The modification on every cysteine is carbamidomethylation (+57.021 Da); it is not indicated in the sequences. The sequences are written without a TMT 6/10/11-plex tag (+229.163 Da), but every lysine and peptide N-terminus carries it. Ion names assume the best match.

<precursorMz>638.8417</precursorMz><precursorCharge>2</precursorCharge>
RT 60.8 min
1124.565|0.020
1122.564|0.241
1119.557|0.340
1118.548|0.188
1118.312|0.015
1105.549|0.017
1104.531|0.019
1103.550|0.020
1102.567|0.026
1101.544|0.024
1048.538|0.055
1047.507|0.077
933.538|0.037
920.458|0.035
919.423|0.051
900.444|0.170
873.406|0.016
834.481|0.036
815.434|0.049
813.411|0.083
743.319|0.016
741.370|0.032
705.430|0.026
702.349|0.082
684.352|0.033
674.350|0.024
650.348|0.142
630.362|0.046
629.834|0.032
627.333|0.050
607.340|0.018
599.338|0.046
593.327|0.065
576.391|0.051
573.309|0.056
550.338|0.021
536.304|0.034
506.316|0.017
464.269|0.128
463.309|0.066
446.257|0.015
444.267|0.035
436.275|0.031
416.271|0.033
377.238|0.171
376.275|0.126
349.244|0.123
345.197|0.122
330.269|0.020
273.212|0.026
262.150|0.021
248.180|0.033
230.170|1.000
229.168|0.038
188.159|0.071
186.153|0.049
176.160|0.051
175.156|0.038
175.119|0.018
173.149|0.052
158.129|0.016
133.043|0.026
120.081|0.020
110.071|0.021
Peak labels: 376.275 -> y1 +K, 536.304 -> y2 +C, 593.327 -> y3 +G, 650.348 -> y4 +G, 813.411 -> y5 +Y, 900.444 -> y6 +S, 377.238 -> b1 +F, 464.269 -> b2 +S, 627.333 -> b3 +Y, 684.352 -> b4 +G, 741.370 -> b5 +G, 446.257 -> b2-H2O, 349.244 -> a1, 436.275 -> a2, 599.338 -> a3, 629.834 -> prec-H2O++, 120.081 -> imm F, 133.043 -> imm C(cam), 230.170 -> tag ion
Possible identities:
1) FSYGGCK (very high)
Theoretical neutral mass: 1275.6687 Da
Mass error: +0.1 ppm
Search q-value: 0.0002
Neutral mass: 1275.669 Da
Stretches of unproven order: none
Likely interfering peptide: DVEELSK (2+, m/z 639.37): 444.267 -> b2, 463.309 -> y2, 573.309 -> b3, 576.391 -> y3, 702.349 -> b4, 705.430 -> y4, 815.434 -> b5, 933.538 -> y6

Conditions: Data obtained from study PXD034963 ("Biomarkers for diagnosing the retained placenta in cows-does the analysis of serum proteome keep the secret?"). Sample species: Bos taurus. Sample details: material: serum; time: 12-24 h after calving; mixed groups: retained placenta and physiologic puerperium samples plus pooled internal standard. The peptides come from proteins digested with trypsin. MS/MS acquired on Q Exactive.